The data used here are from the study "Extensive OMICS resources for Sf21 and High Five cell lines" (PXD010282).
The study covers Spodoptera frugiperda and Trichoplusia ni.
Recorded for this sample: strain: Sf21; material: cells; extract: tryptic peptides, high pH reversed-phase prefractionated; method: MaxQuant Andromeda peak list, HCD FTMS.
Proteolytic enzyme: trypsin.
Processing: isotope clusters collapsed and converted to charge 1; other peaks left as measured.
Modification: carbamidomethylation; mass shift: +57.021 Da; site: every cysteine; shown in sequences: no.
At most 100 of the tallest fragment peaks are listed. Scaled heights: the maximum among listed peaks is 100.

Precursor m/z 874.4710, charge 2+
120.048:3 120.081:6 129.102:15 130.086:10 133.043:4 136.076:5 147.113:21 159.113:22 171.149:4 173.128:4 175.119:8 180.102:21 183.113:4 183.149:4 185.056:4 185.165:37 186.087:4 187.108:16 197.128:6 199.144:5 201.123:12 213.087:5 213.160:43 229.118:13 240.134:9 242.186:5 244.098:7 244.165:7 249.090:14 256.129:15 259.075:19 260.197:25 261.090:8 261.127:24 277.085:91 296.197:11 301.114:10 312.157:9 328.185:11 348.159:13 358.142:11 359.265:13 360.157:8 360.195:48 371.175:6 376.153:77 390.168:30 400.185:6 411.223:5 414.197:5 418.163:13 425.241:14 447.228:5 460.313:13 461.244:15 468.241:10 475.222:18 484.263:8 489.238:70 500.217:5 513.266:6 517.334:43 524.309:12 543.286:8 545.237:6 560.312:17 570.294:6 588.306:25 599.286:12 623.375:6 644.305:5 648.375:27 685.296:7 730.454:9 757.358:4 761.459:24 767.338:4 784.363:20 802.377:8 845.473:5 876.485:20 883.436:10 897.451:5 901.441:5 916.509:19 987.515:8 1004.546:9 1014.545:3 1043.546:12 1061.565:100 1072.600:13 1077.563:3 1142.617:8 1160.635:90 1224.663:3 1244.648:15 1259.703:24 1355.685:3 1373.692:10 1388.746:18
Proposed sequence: VLM[Oxidation]EVVGQDLMGTVLK
Match confidence: 99%
Next best: nothing close
Formula: C76H134N18O24S2; Monoisotopic mass: 1746.9260 Da; Share of listed intensity explained: 74%; Backbone bonds with an ion: 14 of 15; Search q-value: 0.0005; Precursor neutral mass: 1746.927 Da
Peak annotations: [(147.113, "y1"), (260.197, "y2"), (359.265, "y3"), (460.313, "y4"), (517.334, "y5"), (648.375, "y6"), (761.459, "y7"), (876.485, "y8"), (1004.546, "y9"), (1061.565, "y10"), (1160.635, "y11"), (1259.703, "y12"), (1388.746, "y13"), (213.160, "b2"), (360.195, "b3"), (489.238, "b4"), (588.306, "b5"), (129.102, "y1-H2O"), (130.086, "y1-NH3"), (242.186, "y2-H2O"), (987.515, "y9-NH3"), (1043.546, "y10-H2O"), (1142.617, "y11-H2O"), (296.197, "b3-CH4SO"), (425.241, "b4-CH4SO"), (524.309, "b5-CH4SO"), (570.294, "b5-H2O"), (623.375, "b6-CH4SO"), (185.165, "a2"), (461.244, "a4"), (560.312, "a5"), (171.149, "internal VV-CO"), (173.128, "internal TV-CO"), (183.113, "internal TV-H2O"), (186.087, "internal GQ"), (199.144, "internal VV"), (201.123, "internal TV"), (229.118, "internal EV"), (249.090, "internal M[Oxidation]E-CO"), (259.075, "internal M[Oxidation]E-H2O"), (261.127, "internal LM[Oxidation]"), (277.085, "internal M[Oxidation]E"), (301.114, "internal GQD"), (328.185, "internal EVV"), (358.142, "internal M[Oxidation]EV-H2O"), (360.157, "internal DLM"), (376.153, "internal M[Oxidation]EV"), (390.168, "internal LM[Oxidation]E"), (400.185, "internal VGQD"), (414.197, "internal GQDL"), (475.222, "internal M[Oxidation]EVV")]